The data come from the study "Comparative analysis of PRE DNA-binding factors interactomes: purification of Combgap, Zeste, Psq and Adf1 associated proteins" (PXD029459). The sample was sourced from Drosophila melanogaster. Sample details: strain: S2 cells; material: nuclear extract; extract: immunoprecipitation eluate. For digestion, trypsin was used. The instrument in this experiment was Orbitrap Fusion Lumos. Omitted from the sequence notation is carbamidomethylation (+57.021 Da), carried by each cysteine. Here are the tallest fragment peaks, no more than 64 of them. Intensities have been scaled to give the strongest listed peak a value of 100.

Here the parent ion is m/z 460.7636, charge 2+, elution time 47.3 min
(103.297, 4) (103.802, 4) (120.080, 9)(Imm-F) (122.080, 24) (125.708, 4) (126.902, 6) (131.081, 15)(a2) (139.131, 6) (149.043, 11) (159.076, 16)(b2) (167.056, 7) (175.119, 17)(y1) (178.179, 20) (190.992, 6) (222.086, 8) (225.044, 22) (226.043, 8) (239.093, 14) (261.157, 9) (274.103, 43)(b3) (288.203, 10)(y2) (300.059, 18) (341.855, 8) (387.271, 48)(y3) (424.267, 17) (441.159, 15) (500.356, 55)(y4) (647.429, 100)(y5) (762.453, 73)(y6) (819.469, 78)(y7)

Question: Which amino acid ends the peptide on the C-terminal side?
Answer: Arginine, symbol R.

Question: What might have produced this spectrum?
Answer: TGDFIVLR 0.99